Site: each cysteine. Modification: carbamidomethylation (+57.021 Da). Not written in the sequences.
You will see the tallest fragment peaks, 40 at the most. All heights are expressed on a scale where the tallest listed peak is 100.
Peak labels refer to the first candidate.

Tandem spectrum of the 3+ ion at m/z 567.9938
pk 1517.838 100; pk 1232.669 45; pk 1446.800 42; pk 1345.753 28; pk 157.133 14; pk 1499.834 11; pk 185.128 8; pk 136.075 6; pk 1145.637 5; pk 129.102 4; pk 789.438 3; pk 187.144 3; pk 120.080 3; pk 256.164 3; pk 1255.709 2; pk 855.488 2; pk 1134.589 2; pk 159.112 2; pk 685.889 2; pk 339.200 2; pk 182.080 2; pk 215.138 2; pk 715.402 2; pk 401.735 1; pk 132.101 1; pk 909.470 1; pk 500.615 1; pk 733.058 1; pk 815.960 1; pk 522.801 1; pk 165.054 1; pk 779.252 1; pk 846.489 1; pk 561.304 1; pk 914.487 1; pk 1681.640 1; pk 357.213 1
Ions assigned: y7^2 = 401.735 | y9^2 +LE = 522.801 | y10 +T = 1145.637 | y11 +S = 1232.669 | y12 +I = 1345.753 | y13 +T = 1446.800 | y14 +A = 1517.838 | y15^2 +L = 815.960 | b2 +AL = 185.128 | b3 +A = 256.164 | b4 +T = 357.213 | y8-NH3 = 914.487 | y14-H2O = 1499.834 | b4-H2O = 339.200 | a2 = 157.133 | int TI-CO = 187.144 | int TI = 215.138 | Imm-F = 120.080
Best match: ALATISTLEAVRGRPF
Posterior probability: 99%
Alternatives: -
Modifications: none
Formula: C76H128N22O22
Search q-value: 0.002
Precursor neutral mass: 1700.960 Da

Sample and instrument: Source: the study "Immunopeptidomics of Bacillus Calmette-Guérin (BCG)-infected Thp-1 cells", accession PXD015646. Experimental condition: organism: Homo sapiens infected with Mycobacterium bovis BCG; strain: THP-1; material: macrophage-like cells (PMA-differentiated); treatment: infection with BCG-GFP; extract: HLA class I-bound peptides (W6/32 immunoprecipitation); fraction: pooled odd HPLC fractions. A protease was not used on the sample before the peptides were measured. MS instrument: Orbitrap Fusion Lumos.